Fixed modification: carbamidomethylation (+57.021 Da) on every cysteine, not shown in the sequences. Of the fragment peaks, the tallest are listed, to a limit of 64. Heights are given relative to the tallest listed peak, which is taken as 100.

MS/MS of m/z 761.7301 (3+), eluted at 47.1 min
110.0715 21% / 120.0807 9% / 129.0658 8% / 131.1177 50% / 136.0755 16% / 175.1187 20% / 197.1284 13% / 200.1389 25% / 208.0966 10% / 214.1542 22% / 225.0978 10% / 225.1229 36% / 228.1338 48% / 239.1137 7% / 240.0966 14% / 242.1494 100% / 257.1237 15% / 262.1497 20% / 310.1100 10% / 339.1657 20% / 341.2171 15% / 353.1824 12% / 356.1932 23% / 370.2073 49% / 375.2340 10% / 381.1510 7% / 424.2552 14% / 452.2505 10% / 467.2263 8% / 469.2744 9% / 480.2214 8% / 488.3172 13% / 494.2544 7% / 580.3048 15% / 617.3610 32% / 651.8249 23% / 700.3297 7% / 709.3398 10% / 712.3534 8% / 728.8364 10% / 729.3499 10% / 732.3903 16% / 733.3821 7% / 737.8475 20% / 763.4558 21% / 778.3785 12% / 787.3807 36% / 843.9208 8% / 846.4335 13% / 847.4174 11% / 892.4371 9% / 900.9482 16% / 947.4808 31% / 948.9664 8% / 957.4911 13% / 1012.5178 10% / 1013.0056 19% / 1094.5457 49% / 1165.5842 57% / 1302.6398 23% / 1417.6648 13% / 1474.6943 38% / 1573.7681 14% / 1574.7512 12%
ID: IQQINIVGN(+0.98)HAFTNDELISR [99%]
PTMs: deamidation on N9 | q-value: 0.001 | Measured neutral mass: 2282.168 Da | Residues the ladder does not order: I1-Q2
Fragment assignments:
110.0715 21% (Imm-H) / 120.0807 9% (Imm-F) / 129.0658 8% (unknown) / 131.1177 50% (unknown) / 136.0755 16% (unknown) / 175.1187 20% (y1) / 197.1284 13% (unknown) / 200.1389 25% (int. IN-CO) / 208.0966 10% (unknown) / 214.1542 22% (a2) / 225.0978 10% (unknown) / 225.1229 36% (b2-NH3) / 228.1338 48% (int. IN) / 239.1137 7% (unknown) / 240.0966 14% (unknown) / 242.1494 100% (b2) / 257.1237 15% (int. QQ) / 262.1497 20% (y2) / 310.1100 10% (unknown) / 339.1657 20% (unknown) / 341.2171 15% (int. INI) / 353.1824 12% (b3-NH3) / 356.1932 23% (int. QIN) / 370.2073 49% (b3) / 375.2340 10% (y3) / 381.1510 7% (int. GN(+0.98)HA) / 424.2552 14% (unknown) / 452.2505 10% (unknown) / 467.2263 8% (unknown) / 469.2744 9% (int. QINI) / 480.2214 8% (unknown) / 488.3172 13% (y4) / 494.2544 7% (unknown) / 580.3048 15% (b5-NH3) / 617.3610 32% (y5) / 651.8249 23% (y11^2) / 700.3297 7% (y12-H2O^2) / 709.3398 10% (y12^2) / 712.3534 8% (unknown) / 728.8364 10% (y13-H2O^2) / 729.3499 10% (unknown) / 732.3903 16% (y6) / 733.3821 7% (unknown) / 737.8475 20% (y13^2) / 763.4558 21% (unknown) / 778.3785 12% (y14-H2O^2) / 787.3807 36% (y14^2) / 843.9208 8% (y15^2) / 846.4335 13% (y7) / 847.4174 11% (unknown) / 892.4371 9% (y16-NH3^2) / 900.9482 16% (y16^2) / 947.4808 31% (y8) / 948.9664 8% (y17-NH3^2) / 957.4911 13% (y17^2) / 1012.5178 10% (y18-H2O^2) / 1013.0056 19% (y18-NH3^2) / 1094.5457 49% (y9) / 1165.5842 57% (y10) / 1302.6398 23% (y11) / 1417.6648 13% (y12) / 1474.6943 38% (y13) / 1573.7681 14% (y14) / 1574.7512 12% (unknown)

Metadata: enzyme=trypsin. Measured on Q Exactive (HCD).